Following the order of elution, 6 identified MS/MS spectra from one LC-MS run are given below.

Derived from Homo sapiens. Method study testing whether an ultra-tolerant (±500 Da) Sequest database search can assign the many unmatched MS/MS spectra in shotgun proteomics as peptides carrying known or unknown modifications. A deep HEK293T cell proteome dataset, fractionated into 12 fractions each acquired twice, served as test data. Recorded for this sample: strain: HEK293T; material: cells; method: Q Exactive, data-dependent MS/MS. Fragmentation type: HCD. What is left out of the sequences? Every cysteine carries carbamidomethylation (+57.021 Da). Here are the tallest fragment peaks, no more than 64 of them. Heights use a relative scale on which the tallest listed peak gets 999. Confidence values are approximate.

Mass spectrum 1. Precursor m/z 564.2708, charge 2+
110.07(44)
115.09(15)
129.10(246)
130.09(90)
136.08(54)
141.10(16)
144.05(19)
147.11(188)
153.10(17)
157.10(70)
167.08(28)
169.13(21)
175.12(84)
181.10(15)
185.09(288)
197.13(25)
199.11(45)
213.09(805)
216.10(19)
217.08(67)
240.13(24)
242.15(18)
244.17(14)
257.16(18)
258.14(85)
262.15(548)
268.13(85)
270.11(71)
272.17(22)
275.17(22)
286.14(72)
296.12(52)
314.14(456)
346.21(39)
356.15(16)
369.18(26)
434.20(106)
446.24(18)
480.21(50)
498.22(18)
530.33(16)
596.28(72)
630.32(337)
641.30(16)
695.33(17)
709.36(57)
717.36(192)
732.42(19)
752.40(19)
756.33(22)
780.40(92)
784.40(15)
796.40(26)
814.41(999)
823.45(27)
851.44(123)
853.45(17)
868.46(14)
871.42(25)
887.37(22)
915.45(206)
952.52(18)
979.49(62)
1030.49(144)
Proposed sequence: PDTPSPVGDSR, 0.99
Molecular formula: C46H74N14O19; Precursor mass error: +1.4 ppm; Taxon: Homo sapiens; Observed mass: 1126.527 Da
Fragment matches: 129.10: internal VG-CO, 157.10: internal VG, 169.13: internal PV-CO, 175.12: y1, 181.10: internal TP-H2O, 185.09: a2, 197.13: internal PV, 199.11: internal TP, 213.09: b2, 217.08: internal DT, 262.15: y2, 286.14: a3, 296.12: b3-H2O, 314.14: b3, 369.18: internal PVGD, 434.20: y4, 480.21: b5-H2O, 498.22: b5, 630.32: y6, 717.36: y7, 796.40: y8-H2O, 814.41: y8, 915.45: y9, 1030.49: y10

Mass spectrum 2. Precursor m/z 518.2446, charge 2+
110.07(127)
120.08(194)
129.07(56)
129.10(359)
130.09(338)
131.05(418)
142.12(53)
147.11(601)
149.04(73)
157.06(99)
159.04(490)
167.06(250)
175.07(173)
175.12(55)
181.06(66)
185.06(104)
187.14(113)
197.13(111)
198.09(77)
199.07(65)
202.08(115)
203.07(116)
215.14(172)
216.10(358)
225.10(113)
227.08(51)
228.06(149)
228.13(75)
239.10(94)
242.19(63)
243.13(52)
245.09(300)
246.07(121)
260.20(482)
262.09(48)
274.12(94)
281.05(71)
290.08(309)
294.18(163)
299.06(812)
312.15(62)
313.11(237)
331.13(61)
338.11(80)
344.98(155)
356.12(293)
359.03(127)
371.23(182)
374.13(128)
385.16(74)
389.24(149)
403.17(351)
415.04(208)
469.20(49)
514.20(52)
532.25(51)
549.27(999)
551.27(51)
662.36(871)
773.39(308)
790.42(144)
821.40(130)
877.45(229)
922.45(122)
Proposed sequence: [Carbamyl]-DSQICELK, 0.99
Molecular formula: C41H70N12O17S; Precursor mass error: +4.2 ppm; Observed mass: 1034.475 Da
Fragment matches: 129.10: y1-H2O, 130.09: y1-NH3, 131.05: a1, 147.11: y1, 159.04: b1, 198.09: internal SQ-H2O, 215.14: internal EL-CO, 216.10: internal SQ, 228.06: b2-H2O, 242.19: y2-H2O, 243.13: internal EL, 246.07: b2, 260.20: y2, 262.09: internal CE-CO, 274.12: internal IC, 290.08: internal CE, 356.12: b3-H2O, 371.23: y3-H2O, 374.13: b3, 385.16: internal ICE-H2O, 389.24: y3, 403.17: internal ICE, 532.25: y4-NH3, 549.27: y4, 662.36: y5, 773.39: y6-NH3, 790.42: y6, 877.45: y7

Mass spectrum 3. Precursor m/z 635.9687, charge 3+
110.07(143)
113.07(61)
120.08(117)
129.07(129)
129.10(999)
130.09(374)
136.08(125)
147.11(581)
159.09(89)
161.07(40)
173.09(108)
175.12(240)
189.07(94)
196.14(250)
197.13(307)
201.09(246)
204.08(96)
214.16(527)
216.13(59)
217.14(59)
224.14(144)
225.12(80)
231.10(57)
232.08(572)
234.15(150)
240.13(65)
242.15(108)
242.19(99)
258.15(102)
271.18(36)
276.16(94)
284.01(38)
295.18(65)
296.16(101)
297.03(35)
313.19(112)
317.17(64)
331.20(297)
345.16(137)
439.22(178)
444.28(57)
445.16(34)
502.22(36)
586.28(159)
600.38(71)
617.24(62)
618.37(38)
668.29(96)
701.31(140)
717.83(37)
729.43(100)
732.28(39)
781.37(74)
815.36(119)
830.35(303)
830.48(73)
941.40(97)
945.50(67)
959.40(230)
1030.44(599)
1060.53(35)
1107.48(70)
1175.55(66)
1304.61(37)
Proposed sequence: [Carbamyl]-GMLKEEDDDTERLPSK, 0.99
Molecular formula: C77H128N22O32S; Precursor mass error: +3.0 ppm; Taxon: Homo sapiens; Observed mass: 1904.884 Da
Fragment matches: 129.10: y1-H2O, 130.09: y1-NH3, 147.11: y1, 204.08: a2, 216.13: y2-H2O, 232.08: b2, 234.15: y2, 313.19: y3-H2O, 317.17: a3, 331.20: y3, 345.16: b3, 444.28: y4, 502.22: internal KEED, 600.38: y5, 729.43: y6, 781.37: y13 2+, 830.48: y7, 945.50: y8, 1060.53: y9, 1175.55: y10, 1304.61: y11
Probable second peptide in the scan: QIAEEDFYEK/2 at m/z 636.29, with 242.15: b2, 276.16: y2, 439.22: y3, 586.28: y4, 701.31: y5, 959.40: y7, 1030.44: y8

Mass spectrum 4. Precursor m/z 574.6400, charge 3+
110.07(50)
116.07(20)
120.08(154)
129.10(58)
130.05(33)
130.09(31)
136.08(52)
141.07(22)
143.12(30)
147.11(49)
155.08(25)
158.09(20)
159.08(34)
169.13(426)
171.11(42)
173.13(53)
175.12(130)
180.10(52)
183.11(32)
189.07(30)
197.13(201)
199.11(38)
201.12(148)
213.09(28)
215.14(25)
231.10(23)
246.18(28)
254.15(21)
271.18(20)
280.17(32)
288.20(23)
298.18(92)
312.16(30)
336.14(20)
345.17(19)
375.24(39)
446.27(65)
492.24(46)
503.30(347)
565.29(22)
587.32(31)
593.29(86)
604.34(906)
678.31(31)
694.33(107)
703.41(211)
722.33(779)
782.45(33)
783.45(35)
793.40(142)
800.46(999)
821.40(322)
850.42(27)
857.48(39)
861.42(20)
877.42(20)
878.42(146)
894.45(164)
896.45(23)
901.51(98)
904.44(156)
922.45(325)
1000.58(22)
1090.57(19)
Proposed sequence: RMGFTEVTPVTGASLR, 0.99
Molecular formula: C74H124N22O23S; Precursor mass error: +3.0 ppm; Taxon: Homo sapiens; Observed mass: 1720.898 Da
Fragment matches: 120.08: imm F, 141.07: internal TG-H2O, 158.09: y1-NH3, 159.08: internal TG, 169.13: internal PV-CO, 171.11: internal TP-CO, 173.13: internal VT-CO, 175.12: y1, 183.11: internal VT-H2O, 189.07: internal MG, 197.13: internal PV, 199.11: internal TP, 201.12: internal VT, 213.09: internal TE-H2O, 231.10: internal TE, 271.18: y2-NH3, 280.17: internal VTP-H2O, 288.20: y2, 298.18: internal VTP, 336.14: internal MGF, 345.17: b3, 375.24: y3, 446.27: y4, 492.24: b4, 503.30: y5, 565.29: a5, 587.32: y6-NH3, 593.29: b5, 604.34: y6, 694.33: a6, 703.41: y7, 722.33: b6, 782.45: y8-H2O, 793.40: a7, 800.46: y8, 821.40: b7, 894.45: a8, 901.51: y9, 904.44: b8-H2O, 922.45: b8, 1000.58: y10

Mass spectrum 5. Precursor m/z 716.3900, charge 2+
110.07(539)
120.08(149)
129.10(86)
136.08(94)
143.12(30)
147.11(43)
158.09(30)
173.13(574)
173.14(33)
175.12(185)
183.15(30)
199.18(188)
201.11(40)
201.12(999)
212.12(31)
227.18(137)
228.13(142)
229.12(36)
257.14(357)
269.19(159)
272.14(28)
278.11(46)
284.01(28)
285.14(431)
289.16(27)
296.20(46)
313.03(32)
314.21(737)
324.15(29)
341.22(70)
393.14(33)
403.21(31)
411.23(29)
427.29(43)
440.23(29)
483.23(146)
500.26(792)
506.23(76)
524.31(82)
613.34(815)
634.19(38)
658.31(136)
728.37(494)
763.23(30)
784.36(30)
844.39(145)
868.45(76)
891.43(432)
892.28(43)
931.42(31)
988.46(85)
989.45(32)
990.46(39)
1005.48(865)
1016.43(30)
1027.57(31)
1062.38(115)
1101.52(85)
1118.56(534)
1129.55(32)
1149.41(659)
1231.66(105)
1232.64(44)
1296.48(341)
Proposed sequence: SLIINYDLPNNR, 0.90
Molecular formula: C63H102N18O20; Precursor mass error: +9.5 ppm; Taxon: Homo sapiens; Observed mass: 1430.765 Da
Fragment matches: 136.08: imm Y, 158.09: y1-NH3, 173.13: a2, 175.12: y1, 199.18: internal LI-CO, 201.12: b2, 227.18: internal LI, 228.13: internal IN, 229.12: internal DL, 272.14: y2-NH3, 278.11: internal NY, 289.16: y2, 296.20: b3-H2O, 314.21: b3, 341.22: internal IIN, 393.14: internal NYD, 403.21: y3, 427.29: b4, 483.23: y4-NH3, 500.26: y4, 506.23: internal INYD, 524.31: b5-NH3, 613.34: y5, 728.37: y6, 891.43: y7, 1005.48: y8, 1118.56: y9

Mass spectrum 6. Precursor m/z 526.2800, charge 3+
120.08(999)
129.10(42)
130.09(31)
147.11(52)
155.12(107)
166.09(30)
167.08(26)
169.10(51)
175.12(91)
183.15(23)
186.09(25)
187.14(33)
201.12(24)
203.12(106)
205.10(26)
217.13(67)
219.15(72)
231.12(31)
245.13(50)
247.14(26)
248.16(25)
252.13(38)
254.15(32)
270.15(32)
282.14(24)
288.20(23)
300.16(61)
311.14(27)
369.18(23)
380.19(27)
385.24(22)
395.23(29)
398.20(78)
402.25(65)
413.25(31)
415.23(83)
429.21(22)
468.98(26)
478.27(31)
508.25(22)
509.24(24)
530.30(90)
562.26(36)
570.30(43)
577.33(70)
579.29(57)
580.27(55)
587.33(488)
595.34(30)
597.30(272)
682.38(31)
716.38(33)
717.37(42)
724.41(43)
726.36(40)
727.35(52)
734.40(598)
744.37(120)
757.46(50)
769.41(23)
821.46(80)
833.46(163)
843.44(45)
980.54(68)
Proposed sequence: PATQQAFVFGQNLR, 0.99
Molecular formula: C71H109N21O20; Precursor mass error: +1.5 ppm; Taxon: Homo sapiens; Observed mass: 1575.818 Da
Fragment matches: 120.08: imm F, 169.10: b2, 175.12: y1, 186.09: internal GQ, 205.10: internal FG, 219.15: internal FV-CO, 247.14: internal FV, 252.13: b3-H2O, 270.15: b3, 288.20: y2, 380.19: b4-H2O, 398.20: b4, 402.25: y3, 429.21: internal ATQQ, 508.25: b5-H2O, 509.24: b5-NH3, 530.30: y4, 570.30: y5-NH3, 579.29: b6-H2O, 580.27: b6-NH3, 587.33: y5, 597.30: b6, 716.38: a7, 717.37: y6-NH3, 726.36: b7-H2O, 734.40: y6, 744.37: b7, 833.46: y7, 843.44: b8, 980.54: y8